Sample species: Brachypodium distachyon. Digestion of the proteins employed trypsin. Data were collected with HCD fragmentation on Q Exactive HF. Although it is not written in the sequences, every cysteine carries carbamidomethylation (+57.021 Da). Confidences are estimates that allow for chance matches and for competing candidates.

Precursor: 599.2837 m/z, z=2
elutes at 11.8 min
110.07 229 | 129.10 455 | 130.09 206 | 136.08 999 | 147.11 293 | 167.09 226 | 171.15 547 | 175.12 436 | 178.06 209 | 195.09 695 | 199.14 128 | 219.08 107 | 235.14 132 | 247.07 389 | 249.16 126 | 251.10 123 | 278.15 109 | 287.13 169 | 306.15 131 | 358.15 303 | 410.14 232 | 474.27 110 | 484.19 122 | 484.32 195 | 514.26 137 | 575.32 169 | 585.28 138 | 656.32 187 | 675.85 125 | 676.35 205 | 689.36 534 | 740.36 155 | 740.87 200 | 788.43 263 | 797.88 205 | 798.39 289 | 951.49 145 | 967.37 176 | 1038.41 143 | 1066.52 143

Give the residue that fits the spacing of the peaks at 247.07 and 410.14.
A residue mass of 163.06, that of tyrosine (Y), matches the observed gap of 163.07.

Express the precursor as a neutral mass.
1196.553 Da, where the mass equals 2 times (m/z − 1.00728).

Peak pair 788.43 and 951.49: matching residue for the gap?
Gap: 163.06 | Match: tyrosine (Y) | Residue mass: 163.06

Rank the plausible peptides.
MDYVNTAVER (confidence 99%)

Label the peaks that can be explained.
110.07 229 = unassigned | 129.10 455 = unassigned | 130.09 206 = unassigned | 136.08 999 = immonium Y | 147.11 293 = unassigned | 167.09 226 = unassigned | 171.15 547 = unassigned | 175.12 436 = y1 | 178.06 209 = unassigned | 195.09 695 = unassigned | 199.14 128 = unassigned | 219.08 107 = a2 | 235.14 132 = unassigned | 247.07 389 = b2 | 249.16 126 = unassigned | 251.10 123 = unassigned | 278.15 109 = unassigned | 287.13 169 = y2-17 | 306.15 131 = unassigned | 358.15 303 = unassigned | 410.14 232 = b3 | 474.27 110 = y4 | 484.19 122 = unassigned | 484.32 195 = unassigned | 514.26 137 = unassigned | 575.32 169 = y5 | 585.28 138 = unassigned | 656.32 187 = unassigned | 675.85 125 = unassigned | 676.35 205 = unassigned | 689.36 534 = y6 | 740.36 155 = unassigned | 740.87 200 = unassigned | 788.43 263 = y7 | 797.88 205 = unassigned | 798.39 289 = unassigned | 951.49 145 = y8 | 967.37 176 = unassigned | 1038.41 143 = unassigned | 1066.52 143 = y9

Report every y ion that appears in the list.
y1, y4, y5, y6, y7, y8 and y9.

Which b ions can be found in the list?
b2 and b3.

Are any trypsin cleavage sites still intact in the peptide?
It has none.